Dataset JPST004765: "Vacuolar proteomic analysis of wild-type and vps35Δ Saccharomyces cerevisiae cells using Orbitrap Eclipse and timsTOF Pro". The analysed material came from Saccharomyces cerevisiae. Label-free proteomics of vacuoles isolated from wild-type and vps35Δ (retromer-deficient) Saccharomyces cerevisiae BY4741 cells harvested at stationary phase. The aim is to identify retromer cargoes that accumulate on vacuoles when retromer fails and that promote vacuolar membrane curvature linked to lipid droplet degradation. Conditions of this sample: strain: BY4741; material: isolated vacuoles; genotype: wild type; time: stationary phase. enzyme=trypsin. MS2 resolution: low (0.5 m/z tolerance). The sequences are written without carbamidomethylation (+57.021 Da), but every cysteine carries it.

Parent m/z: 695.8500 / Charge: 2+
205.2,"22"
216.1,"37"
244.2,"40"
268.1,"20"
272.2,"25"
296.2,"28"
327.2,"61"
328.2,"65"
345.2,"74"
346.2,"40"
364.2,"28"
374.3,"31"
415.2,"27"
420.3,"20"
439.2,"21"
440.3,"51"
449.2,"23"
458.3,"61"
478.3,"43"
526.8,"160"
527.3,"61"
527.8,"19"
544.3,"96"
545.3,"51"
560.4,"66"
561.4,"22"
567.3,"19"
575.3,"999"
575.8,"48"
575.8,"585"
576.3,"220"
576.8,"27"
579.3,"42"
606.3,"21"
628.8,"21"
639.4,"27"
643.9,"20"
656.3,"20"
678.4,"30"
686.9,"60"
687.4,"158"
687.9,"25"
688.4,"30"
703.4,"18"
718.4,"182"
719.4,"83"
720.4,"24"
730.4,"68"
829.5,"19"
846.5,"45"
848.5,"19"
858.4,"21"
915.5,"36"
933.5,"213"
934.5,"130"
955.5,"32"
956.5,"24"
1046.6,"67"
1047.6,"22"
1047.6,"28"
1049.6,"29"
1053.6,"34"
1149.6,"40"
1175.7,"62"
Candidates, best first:
#1 NTELSQGTWLNK (prob. 99%)
Modified residues: none
Formula: C60H95N17O21
Error: -2.4 ppm
Explained intensity: 34%
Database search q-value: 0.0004
Source protein: Regulation of enolase protein 1 (REE1, P40893)
Taxon: Saccharomyces cerevisiae
Order taken from the database: N1-T2, L10-K12
Assignments: 374.3 = y3+; 560.4 = y4+; 718.4 = y6+; 846.5 = y7+; 933.5 = y8+; 1046.6 = y9+; 1175.7 = y10+; 216.1 = b2+; 345.2 = b3+; 458.3 = b4+; 545.3 = b5+; 730.4 = b7+; 244.2 = y2-NH3+; 829.5 = y7-NH3+; 915.5 = y8-H2O+; 327.2 = b3-H2O+; 328.2 = b3-NH3+; 440.3 = b4-H2O+; 527.3 = b5-H2O+; 656.3 = b6-NH3+; 686.9 = precursor-H2O++; 561.4 = y4+ 13C; 719.4 = y6+ 13C; 934.5 = y8+ 13C; 1047.6 = y9+ 13C